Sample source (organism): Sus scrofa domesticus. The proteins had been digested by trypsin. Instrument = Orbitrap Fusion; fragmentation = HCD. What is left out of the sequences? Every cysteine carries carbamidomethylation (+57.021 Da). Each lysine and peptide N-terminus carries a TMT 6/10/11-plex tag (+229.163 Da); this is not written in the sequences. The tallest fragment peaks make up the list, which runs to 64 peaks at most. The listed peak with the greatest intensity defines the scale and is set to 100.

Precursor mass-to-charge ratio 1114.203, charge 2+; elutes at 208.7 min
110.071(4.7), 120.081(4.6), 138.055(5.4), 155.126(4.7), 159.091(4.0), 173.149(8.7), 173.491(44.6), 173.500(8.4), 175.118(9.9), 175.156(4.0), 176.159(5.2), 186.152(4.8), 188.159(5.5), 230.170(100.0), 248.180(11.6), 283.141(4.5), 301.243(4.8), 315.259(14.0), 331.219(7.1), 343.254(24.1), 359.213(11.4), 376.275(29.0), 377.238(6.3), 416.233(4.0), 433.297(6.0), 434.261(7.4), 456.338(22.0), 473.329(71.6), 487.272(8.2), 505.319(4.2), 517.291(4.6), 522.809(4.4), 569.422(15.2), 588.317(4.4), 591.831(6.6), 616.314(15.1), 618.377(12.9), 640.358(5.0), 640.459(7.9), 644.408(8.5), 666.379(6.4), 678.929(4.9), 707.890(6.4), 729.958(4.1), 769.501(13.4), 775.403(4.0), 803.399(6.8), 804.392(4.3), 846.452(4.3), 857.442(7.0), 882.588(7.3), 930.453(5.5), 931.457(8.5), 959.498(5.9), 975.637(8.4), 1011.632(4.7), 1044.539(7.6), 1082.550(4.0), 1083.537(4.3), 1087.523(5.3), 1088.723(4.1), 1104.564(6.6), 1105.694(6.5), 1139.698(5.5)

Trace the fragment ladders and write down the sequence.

Converting the precursor at m/z 1114.203 (2+) to neutral mass gives 2226.391 Da.

y series, C-terminal residue first, counted from water plus a proton (19.018):
y1 376.275: +357.257 = K(+229.16)
y2 433.297: +57.022 = G
y4 618.377: +185.080 = maybe A + N, or G + Q; order not shown
y5 975.637: +357.260 = K(+229.16)
y6 1088.723: +113.086 = L/I
From the last y ion to the whole peptide (MH+): 1138.68 = an open gap

The b ladder begins at 1.007 (a proton) and is read from the N-terminus:
b1 343.254: +342.247 = L/I with the terminal +229.16
b2 456.338: +113.084 = L/I
b3 569.422: +113.084 = L/I
b4 640.459: +71.037 = A
b5 769.501: +129.042 = E
b6 882.588: +113.087 = L/I
b7 1011.632: +129.044 = E

Across the two ladders, b 1011.632 to the complement of y 1088.723: 128.05 = Q

What the steps support is LLLAELEQLK{185.080}GK; they leave the rest open. I and L are not distinguished.

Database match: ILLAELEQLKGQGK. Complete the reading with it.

185.080 Da is GQ, whose residues add up to 185.080.
Its calculated mass is 2226.392 Da, and the precursor gives 2226.391.

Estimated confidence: confident
Annotated peaks:
| m/z | ion |
|---|---|
| 230.170 | cleaved tag |
| 315.259 | a1 |
| 343.254 | b1 |
| 376.275 | y1 |
| 433.297 | y2 |
| 456.338 | b2 |
| 569.422 | b3 |
| 618.377 | y4 |
| 640.459 | b4 |
| 729.958 | y9^2 |
| 769.501 | b5 |
| 882.588 | b6 |
| 975.637 | y5 |
| 1011.632 | b7 |
| 1088.723 | y6 |
| 1105.694 | prec-NH3^2 |